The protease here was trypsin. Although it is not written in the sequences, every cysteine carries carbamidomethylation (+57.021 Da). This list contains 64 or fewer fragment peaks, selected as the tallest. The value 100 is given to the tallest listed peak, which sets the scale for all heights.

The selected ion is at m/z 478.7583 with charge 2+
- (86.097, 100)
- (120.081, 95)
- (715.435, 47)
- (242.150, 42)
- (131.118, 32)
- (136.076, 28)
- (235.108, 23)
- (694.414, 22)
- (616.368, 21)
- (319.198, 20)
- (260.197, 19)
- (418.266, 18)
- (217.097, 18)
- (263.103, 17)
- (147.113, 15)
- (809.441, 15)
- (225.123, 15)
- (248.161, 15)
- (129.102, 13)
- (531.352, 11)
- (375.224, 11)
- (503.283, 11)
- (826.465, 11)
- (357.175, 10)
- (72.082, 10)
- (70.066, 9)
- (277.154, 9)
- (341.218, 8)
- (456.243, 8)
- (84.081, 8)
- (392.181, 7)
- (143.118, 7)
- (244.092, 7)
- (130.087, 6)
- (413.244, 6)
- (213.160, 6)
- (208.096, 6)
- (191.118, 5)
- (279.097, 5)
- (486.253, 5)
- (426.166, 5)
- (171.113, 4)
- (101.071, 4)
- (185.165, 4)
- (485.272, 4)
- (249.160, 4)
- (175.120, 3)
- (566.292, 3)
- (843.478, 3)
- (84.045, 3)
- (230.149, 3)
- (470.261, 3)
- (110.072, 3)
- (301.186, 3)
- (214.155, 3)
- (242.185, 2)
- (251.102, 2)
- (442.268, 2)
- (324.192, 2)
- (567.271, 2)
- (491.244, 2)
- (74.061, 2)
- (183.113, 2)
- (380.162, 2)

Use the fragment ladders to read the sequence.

The precursor's neutral mass is 955.502 Da, given m/z 478.7583 and charge 2+.

With water plus a proton (19.018) as the starting point, the y ladder from the C-terminus reads:
y1 147.113: +128.095 = K
y2 248.161: +101.048 = T
y3 319.198: +71.037 = A
y4 418.266: +99.068 = V
y5 531.352: +113.086 = L/I
y6 694.414: +163.062 = Y
y7 809.441: +115.027 = D
Last y ion to whole peptide (MH+): 147.07 = F

b ions: N-terminus first, starting mass one proton (1.007):
b2 263.103: +262.096 = a mass that would fit D + F, or M + M
b3 426.166: +163.063 = Y

The sequence assigned to this spectrum is FDYLVATK, and its computed mass is 955.501 Da. The ladders do not distinguish L from I.

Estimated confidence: confident, 99%
Explained peaks: imm. V 72.082; imm. T 74.061; imm. K-NH3 84.081; imm. L/I 86.097; imm. F 120.081; y1-H2O 129.102; y1-NH3 130.087; imm. Y 136.076; internal VA-CO 143.118; y1 147.113; internal VA 171.113; internal LV-CO 185.165; internal LV 213.160; y2-H2O 230.149; a2 235.108; y2 248.161; internal YL-CO 249.160; internal DY-CO 251.102; b2 263.103; internal YL 277.154; internal DY 279.097; y3-H2O 301.186; y3 319.198; internal DYL 392.181; y4 418.266; b3 426.166; y5 531.352; y6 694.414; y7 809.441